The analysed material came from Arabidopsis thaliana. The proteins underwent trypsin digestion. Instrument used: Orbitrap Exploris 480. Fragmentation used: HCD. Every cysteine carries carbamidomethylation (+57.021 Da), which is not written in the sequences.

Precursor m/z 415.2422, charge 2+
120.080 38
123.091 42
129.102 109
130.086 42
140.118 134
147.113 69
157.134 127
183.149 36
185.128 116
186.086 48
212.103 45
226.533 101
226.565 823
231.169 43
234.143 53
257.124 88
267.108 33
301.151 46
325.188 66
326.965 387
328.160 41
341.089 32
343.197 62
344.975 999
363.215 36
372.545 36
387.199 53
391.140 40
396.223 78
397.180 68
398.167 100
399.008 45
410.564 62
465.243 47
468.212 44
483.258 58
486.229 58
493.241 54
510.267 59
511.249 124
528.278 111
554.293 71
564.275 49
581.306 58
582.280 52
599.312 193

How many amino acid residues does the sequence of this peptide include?
The peptide is 9 residues long.

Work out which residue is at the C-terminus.
It is valine (V).

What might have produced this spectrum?
1. IASAANAIV - 0.95

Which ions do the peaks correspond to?
599.312 [b7+]; 157.134 [a2+]; 511.249 [b6-NH3+]; 185.128 [b2+]; 528.278 [b6+]; 257.124 [internal-AAN]; 396.223 [b5-H2O+]; 325.188 [b4-H2O+]; 343.197 [b4+]; 510.267 [b6-H2O+]; 581.306 [b7-H2O+]; 582.280 [b7-NH3+]; 301.151 [internal-ASAA]; 231.169 [y2+]; 328.160 [internal-AANA]